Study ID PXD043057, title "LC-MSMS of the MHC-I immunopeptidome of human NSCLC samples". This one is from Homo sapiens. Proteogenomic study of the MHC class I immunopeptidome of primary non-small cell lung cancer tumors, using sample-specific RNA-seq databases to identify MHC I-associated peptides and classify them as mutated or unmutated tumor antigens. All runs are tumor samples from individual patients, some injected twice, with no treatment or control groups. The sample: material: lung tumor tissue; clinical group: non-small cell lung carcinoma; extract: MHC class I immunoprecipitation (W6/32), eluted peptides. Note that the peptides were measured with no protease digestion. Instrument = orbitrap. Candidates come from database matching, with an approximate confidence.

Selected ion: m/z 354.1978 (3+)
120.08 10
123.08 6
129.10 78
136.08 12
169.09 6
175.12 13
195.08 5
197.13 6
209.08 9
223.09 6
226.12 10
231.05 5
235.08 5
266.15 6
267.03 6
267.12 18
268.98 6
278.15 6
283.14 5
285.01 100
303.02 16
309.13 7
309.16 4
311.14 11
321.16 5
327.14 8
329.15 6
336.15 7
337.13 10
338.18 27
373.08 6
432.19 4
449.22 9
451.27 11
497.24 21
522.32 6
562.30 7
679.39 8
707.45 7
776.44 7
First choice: [-17.0265]-QAAKDLLYR (99%)
Monoisotopic mass: 1059.5713 Da | Share of listed intensity explained: 19% | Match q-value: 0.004 | Residues the ladder does not order: Q1-D5
Peaks accounted for:
| m/z | ion |
|---|---|
| 136.08 | imm Y |
| 175.12 | y1 |
| 226.12 | a3 |
| 321.16 | y2-NH3 |
| 338.18 | y2 |
| 451.27 | y3 |
| 497.24 | b5 |